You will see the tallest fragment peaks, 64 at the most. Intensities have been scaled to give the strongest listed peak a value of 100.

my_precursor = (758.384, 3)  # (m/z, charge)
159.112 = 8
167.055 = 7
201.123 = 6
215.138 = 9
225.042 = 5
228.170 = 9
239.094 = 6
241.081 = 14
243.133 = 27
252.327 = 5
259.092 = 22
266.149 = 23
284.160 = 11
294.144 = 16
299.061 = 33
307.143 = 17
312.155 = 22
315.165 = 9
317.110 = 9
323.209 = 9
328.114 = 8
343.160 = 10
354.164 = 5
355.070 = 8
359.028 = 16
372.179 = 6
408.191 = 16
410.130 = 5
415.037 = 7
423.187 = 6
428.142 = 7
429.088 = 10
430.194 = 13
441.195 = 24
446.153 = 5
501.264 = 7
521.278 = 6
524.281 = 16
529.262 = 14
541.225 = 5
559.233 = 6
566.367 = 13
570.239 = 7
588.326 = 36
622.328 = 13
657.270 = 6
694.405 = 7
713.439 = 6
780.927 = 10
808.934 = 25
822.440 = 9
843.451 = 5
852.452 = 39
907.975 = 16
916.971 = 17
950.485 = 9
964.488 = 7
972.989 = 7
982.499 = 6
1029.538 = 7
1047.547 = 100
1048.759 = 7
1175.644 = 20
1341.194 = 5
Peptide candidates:
1. [Gln->pyro-Glu]-QSLEESGGDLVKPGASLTLTC[Carbamidomethyl]K, probability 99%
Modified residues: cyclisation to pyroglutamate on the N-terminus and carbamidomethylation on C21; Chemical formula: C96H161N25O36S; Explained intensity: 68%; Precursor neutral mass: 2272.130 Da; Order taken from the database: Q1-L3, G7-D9, L10-V11, G14-A15, S16-L17, C21-K22
Explained peaks: 201.123 SL internal, 215.138 LT internal, 228.170 VK internal, 241.081 EE-H2O internal, 243.133 LE internal, 259.092 EE internal, 284.160 a(3), 294.144 b(3)-H2O, 307.143 y(2), 312.155 b(3), 317.110 SGGD internal, 343.160 GGDL internal, 354.164 LEE-H2O internal, 372.179 LEE internal, 408.191 y(3), 423.187 b(4)-H2O, 441.195 b(4), 521.278 y(4), 524.281 y(10) 2+, 570.239 b(5), 588.326 y(11) 2+, 622.328 y(5), 657.270 b(6), 694.405 y(13) 2+, 808.934 y(16) 2+, 822.440 y(7), 843.451 y(17)-H2O 2+, 852.452 y(17) 2+, 907.975 y(18)-H2O 2+, 916.971 y(18) 2+, 950.485 y(9), 972.989 y(19)-NH3 2+, 1029.538 y(10)-H2O, 1047.547 y(10), 1175.644 y(11)

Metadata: Sample details: organism: Mus musculus; strain: C57BL/6; material: forebrain; time: postnatal day 0; genotype: wild type; treatment: IgG control pull-down; extract: co-immunoprecipitation, in-gel digest. The digest was prepared with trypsin. Fragmentation: HCD; instrument: Q Exactive Plus.